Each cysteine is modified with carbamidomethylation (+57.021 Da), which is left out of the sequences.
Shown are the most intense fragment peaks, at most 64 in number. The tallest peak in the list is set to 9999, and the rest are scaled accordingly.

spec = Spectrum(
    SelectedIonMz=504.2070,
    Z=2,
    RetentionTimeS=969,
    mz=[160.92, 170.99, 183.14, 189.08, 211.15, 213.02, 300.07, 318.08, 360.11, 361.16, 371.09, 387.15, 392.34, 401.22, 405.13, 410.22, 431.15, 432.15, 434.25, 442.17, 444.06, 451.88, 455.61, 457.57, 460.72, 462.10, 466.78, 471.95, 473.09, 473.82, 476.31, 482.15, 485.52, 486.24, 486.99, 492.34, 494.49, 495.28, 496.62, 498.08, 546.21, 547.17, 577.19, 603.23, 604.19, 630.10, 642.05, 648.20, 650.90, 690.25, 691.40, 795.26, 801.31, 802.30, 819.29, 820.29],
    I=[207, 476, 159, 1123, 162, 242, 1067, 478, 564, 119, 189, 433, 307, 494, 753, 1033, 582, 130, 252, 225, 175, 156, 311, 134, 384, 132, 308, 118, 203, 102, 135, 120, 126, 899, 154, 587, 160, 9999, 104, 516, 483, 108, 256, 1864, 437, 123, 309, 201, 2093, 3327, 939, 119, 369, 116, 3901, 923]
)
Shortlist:
* STESGDAFHG [high]
PTMs: none
Molecular formula: C41H58N12O18
Theoretical neutral mass: 1006.3992 Da
Backbone bonds with an ion: 8 of 9
Residues whose order the peaks leave open: H9-G10
Fragment matches:
213.02	y2
360.11	y3
431.15	y4
546.21	y5
603.23	y6
690.25	y7
819.29	y8
410.22	y8²⁺
460.72	y9²⁺
189.08	b2
318.08	b3
405.13	b4
577.19	b6
648.20	b7
801.31	y8-H2O
170.99	b2-H2O
300.07	b3-H2O
387.15	b4-H2O
434.25	a5
495.28	precursor-H2O²⁺
361.16	y3 13C
432.15	y4 13C
547.17	y5 13C
604.19	y6 13C
691.40	y7 13C
802.30	y8-H2O 13C
820.29	y8 13C

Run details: Conditions of this sample: run type: standard; material: synthetic tryptic peptide pool. Fragmentation was carried out by CID, with Orbitrap Fusion ETD as the instrument. Low-resolution MS/MS; allow 0.5 m/z on fragment masses. Source: synthetic peptides.